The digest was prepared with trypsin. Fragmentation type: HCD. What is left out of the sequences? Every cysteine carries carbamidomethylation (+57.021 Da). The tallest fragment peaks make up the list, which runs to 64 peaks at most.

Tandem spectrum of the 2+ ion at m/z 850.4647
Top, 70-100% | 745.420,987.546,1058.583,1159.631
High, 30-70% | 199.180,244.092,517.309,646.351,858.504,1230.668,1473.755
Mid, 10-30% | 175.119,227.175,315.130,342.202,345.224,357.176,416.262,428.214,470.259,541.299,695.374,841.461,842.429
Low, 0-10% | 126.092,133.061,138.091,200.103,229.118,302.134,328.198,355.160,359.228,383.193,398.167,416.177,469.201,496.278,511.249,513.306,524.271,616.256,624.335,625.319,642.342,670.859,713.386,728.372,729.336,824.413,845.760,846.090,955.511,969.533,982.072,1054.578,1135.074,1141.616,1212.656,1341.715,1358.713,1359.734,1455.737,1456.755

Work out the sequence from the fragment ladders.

Neutral mass 1698.915 Da (precursor m/z 850.4647, 2+).

y ladder (C-terminus first), start = water + proton (19.018):
y1 175.119: +156.101 = R
y(n) 345.224: +170.105 = possibly A + V, or G + L/I (order not shown)
y(n) 416.262: +71.038 = A
y(n) 517.309: +101.047 = T
y(n) 646.351: +129.042 = E
y(n) 745.420: +99.069 = V
y(n) 858.504: +113.084 = L/I
y(n) 987.546: +129.042 = E
y(n) 1058.583: +71.037 = A
y(n) 1159.631: +101.048 = T
y(n) 1230.668: +71.037 = A
y(n) 1473.755: +243.087 = possibly D + Q, or E + N, or G + W (order not shown)
Interval from the last y ion to the full peptide (MH+): 226.17 = perhaps L/I + L/I

b series, read from the N-terminus, starting from a proton (1.007):
b2 227.175: +226.168 = perhaps L/I + L/I
b3 342.202: +115.027 = D
b4 470.259: +128.057 = Q
b5 541.299: +71.040 = A
b6 642.342: +101.043 = T
b7 713.386: +71.044 = A
b8 842.429: +129.043 = E
b9 955.511: +113.082 = L/I
b10 1054.578: +99.067 = V

The steps fix [gap 226.168]DQATAELVETA[gap 170.105]R, where a mass stands for residues that they leave open. Read L as L or I.

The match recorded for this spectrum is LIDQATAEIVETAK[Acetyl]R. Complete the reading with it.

226.168 Da is LI, whose residues add up to 226.168.
170.105 Da is K[Acetyl], whose residues add up to 170.106.
Its calculated mass is 1698.915 Da, and the precursor gives 1698.915.

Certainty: 90%
What each peak is:
Imm-K(ac)-NH3 126.092
y1 175.119
a2 199.180
QA internal 200.103
b2 227.175
ID internal 229.118
DQ internal 244.092
TAE internal 302.134
DQA internal 315.130
y2-NH3 328.198
b3 342.202
y2 345.224
IDQ internal 357.176
DQAT internal 416.177
y3 416.262
IDQA internal 428.214
b4 470.259
a5 513.306
y4 517.309
b5-NH3 524.271
b5 541.299
b6-H2O 624.335
b6-NH3 625.319
b6 642.342
y5 646.351
y12-H2O(2+) 670.859
b7-H2O 695.374
b7 713.386
y13-H2O(2+) 728.372
y6 745.420
b8-H2O 824.413
precursor-H2O(2+) 841.461
b8 842.429
y7 858.504
b9 955.511
y8-H2O 969.533
y8 987.546
b10 1054.578
y9 1058.583
y10-H2O 1141.616
y10 1159.631
y11-H2O 1212.656
y11 1230.668
y13-H2O 1455.737
y13 1473.755